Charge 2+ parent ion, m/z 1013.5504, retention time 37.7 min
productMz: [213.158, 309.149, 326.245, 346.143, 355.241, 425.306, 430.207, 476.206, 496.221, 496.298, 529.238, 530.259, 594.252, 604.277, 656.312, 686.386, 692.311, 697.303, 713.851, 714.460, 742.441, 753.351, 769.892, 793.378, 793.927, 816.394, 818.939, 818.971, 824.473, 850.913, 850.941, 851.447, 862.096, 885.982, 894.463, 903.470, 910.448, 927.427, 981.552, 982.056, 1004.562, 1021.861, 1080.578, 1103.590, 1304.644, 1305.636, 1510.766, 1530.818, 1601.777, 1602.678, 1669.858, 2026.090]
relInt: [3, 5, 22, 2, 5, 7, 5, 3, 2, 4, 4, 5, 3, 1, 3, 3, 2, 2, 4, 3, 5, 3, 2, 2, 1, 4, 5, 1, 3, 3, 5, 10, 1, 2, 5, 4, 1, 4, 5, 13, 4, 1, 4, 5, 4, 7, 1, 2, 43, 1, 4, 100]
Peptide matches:
1. VIIVPGYGM[Oxidation]AVSQAQHALR - 90%
Formula: C90H148N26O25S; Calculated mass: 2025.0830 Da; Error: +1.6 ppm; Cleavages seen: 6 of 18; Observed mass: 2025.086 Da
Fragment matches: 213.158 -> b2, 326.245 -> b3, 425.306 -> b4, 496.298 -> y4, 742.441 -> b7, 850.941 -> y16(2+), 851.447 -> y16(2+)+i, 1004.562 -> p-18(2+), 1080.578 -> y10, 1530.818 -> b15, 1601.777 -> y15, 2026.090 -> p

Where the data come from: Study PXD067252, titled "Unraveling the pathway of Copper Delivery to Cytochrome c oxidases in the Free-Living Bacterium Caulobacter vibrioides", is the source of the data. Biological source: Caulobacter vibrioides NA1000. The sample: strain: NA1000; material: whole cells. The protease used was trypsin. Instrument: timsTOF Pro.